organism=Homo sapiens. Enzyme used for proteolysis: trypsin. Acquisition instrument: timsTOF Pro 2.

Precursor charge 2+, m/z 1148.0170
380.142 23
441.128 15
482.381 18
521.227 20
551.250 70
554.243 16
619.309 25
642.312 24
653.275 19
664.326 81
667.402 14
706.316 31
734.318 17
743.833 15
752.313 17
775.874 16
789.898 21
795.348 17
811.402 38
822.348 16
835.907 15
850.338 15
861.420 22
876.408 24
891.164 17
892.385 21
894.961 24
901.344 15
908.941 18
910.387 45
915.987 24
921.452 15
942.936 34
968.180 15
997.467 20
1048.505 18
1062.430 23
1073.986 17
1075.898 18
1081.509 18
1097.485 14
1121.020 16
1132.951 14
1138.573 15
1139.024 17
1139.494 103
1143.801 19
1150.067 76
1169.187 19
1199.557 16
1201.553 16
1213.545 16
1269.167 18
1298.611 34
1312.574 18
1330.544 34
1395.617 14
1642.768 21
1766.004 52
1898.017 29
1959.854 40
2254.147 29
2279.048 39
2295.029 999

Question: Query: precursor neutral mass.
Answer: 2294.019 Da = 2 × (m/z − 1.00728).

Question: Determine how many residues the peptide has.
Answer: Residues: 21.

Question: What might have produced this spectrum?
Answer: YTDVSSAADSVESTAFIM(+15.99)EQK, secure, 99%

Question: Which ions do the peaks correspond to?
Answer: 380.142 -> b3; 551.250 -> y4; 653.275 -> b6; 664.326 -> y5; 706.316 -> b7-H2O; 795.348 -> b8; 811.402 -> y6; 892.385 -> b9-H2O; 910.387 -> b9; 1139.024 -> p-H2O²⁺; 1139.494 -> p-NH3²⁺; 1199.557 -> y10; 1298.611 -> y11; 1312.574 -> b13; 1395.617 -> b14-H2O; 1642.768 -> y15; 2295.029 -> p

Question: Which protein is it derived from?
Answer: Cordon-bleu protein-like 1 (COBLL1, Q53SF7), residues 30 to 50.